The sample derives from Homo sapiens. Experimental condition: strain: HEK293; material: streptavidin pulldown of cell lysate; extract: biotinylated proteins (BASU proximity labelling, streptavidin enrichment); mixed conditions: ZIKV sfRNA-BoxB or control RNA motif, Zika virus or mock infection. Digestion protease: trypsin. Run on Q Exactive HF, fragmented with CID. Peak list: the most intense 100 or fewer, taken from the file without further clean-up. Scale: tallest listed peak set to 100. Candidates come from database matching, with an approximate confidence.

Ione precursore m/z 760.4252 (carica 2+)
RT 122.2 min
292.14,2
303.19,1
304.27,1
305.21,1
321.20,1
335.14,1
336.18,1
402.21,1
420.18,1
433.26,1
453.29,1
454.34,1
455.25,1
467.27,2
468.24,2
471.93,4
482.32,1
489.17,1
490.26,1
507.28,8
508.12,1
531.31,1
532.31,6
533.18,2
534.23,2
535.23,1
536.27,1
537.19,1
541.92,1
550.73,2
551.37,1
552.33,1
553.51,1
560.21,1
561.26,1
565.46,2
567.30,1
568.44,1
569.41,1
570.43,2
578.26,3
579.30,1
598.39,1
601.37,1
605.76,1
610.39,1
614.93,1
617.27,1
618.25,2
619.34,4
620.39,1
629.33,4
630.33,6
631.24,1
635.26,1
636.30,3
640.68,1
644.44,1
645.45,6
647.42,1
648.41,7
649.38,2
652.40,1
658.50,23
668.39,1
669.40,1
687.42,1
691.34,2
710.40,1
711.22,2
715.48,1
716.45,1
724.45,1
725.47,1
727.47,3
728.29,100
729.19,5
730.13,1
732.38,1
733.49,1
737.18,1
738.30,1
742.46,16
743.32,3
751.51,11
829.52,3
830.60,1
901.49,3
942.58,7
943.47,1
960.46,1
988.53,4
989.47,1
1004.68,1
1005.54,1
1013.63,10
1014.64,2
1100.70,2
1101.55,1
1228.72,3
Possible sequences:
  [TMTpro]-QVSPLLASQSW (90%)
Chemical formula: C63[13C]7H111N15[15N]2O20
Peptide ends: one end was not made by the enzyme
Stretches of unproven order: S10-W11
Explained peaks:
1013.63 b_7
942.58 b_6
988.53 y_9
829.52 b_5
578.26 y_5
1228.72 b_9
901.49 y_8
691.34 y_6
1014.64 b_7 13C
292.14 y_2
1100.70 b_8
601.37 b_3-H2O
433.26 b_1
561.26 y_5-NH3
716.45 b_4
420.18 y_3